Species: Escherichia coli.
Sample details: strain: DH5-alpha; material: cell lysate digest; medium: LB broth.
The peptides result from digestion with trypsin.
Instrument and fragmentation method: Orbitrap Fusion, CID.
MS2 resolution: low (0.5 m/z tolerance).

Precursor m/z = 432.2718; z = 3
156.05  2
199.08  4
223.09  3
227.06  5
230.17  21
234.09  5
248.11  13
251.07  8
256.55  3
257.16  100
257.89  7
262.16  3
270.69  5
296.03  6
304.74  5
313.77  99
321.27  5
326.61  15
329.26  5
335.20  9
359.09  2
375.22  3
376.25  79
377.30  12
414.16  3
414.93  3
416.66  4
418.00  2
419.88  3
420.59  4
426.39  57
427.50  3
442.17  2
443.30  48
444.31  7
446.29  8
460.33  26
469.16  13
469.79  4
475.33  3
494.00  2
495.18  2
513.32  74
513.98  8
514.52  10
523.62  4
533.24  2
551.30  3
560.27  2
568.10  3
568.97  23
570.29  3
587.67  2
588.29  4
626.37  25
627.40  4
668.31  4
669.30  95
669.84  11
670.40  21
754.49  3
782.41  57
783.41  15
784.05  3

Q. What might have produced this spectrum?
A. (tmt)-VNPELHK(tmt)
Confidence: confident, 98%

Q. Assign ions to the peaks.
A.
mz,ion
257.16,y2++
313.77,y3++
326.61,b4-H2O++ or b4-NH3++
329.26,b1
335.20,b4++
376.25,y1
377.30,y1 13C
426.39,precursor-H2O+++
443.30,b2
444.31,b2 13C
460.33,b6++
513.32,y2
626.37,y3
627.40,y3 13C
669.30,b4
782.41,b5
783.41,b5 13C